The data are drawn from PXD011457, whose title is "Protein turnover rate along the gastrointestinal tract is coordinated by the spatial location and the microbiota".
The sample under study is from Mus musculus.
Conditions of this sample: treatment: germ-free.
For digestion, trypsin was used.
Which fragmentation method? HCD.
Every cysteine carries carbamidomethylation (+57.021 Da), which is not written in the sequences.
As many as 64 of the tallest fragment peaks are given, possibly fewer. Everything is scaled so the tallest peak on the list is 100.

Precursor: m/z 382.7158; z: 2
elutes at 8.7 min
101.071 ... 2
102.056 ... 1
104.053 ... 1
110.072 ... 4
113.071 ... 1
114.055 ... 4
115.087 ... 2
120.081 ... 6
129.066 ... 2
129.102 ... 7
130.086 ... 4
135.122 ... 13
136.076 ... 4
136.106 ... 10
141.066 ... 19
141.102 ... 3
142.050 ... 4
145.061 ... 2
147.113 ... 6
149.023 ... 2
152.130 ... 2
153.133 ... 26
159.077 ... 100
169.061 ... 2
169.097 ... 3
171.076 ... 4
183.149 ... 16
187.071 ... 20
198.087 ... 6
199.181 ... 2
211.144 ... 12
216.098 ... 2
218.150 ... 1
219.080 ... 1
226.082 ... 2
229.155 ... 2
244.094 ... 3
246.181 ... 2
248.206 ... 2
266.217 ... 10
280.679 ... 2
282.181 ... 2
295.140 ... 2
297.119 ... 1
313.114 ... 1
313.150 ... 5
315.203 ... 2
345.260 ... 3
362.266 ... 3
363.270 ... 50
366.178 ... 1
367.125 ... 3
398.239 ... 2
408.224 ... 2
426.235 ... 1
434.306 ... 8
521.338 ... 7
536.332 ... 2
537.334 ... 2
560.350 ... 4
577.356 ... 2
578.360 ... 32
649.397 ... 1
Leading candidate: DAGSAPLK(+6.02)
Reliability: confident, 99%
Next best: none
PTMs: a heavy SILAC label on K8
Theoretical neutral mass: 763.4171 Da
Matched intensity: 76%
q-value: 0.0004
From protein: Filamin-B (Flnb, Q80X90)
Protein positions: 674-681
Neutral mass: 763.417 Da
Order not shown by the fragments: none
Marked peaks:
101.071  internal AG-CO
129.066  internal AG
135.122  y1-H2O
136.106  y1-NH3
141.102  internal AP-CO
145.061  internal GS
153.133  y1
159.077  a2
169.061  b2-H2O
169.097  internal AP
183.149  internal PL-CO
187.071  b2
211.144  internal PL
216.098  a3
226.082  b3-H2O
244.094  b3
248.206  y2-H2O
266.217  y2
280.679  y6-H2O++
282.181  internal APL
313.114  b4-H2O
313.150  internal GSAP
345.260  y3-H2O
363.270  y3
434.306  y4
521.338  y5
560.350  y6-H2O
578.360  y6
649.397  y7